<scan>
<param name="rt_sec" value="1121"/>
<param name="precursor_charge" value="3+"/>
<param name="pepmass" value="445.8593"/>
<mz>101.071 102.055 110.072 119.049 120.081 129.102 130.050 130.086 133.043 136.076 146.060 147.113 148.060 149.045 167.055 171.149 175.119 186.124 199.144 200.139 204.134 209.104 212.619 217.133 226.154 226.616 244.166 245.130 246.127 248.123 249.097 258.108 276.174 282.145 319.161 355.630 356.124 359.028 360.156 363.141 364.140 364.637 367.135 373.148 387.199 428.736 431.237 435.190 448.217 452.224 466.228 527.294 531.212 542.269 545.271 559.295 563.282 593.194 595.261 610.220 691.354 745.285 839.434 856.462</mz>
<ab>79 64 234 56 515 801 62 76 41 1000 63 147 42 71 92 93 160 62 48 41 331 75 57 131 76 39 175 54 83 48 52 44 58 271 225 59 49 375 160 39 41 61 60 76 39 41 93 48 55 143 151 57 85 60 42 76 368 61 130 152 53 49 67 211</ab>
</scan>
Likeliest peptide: NEHGDGYPFDGK [very strong, 99%]
Formula: C58H78N16O21 | Precursor mass error: +2.5 ppm | Neutral mass: 1334.556 Da
Assigned peaks: Imm-E 102.055, Imm-H 110.072, Imm-F 120.081, y1-18 129.102, y1-17 130.086, Imm-Y 136.076, y1 147.113, y2-18 186.124, y2 204.134, int. PF-28 217.133, int. PF 245.130, y5^2 282.145, y3 319.161, int. PFD 360.156, b3-18 363.141, int. HGDG 367.135, y4-18 448.217, y4 466.228, y5-18 545.271, y5 563.282, b6-17 593.194, b6 610.220
Probable co-eluting peptide: DKAHVVFKPSLQQQR, 4+, precursor 446.00. Ions: y1 175.119, y3 431.237, b4 452.224, y4 559.295, y7 856.462

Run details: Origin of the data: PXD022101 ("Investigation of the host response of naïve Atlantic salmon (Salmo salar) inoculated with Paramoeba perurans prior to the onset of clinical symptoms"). The sample material stems from Salmo salar. The sample: material: blood serum. The protease used was trypsin. MS/MS on Q Exactive, fragmentation by HCD.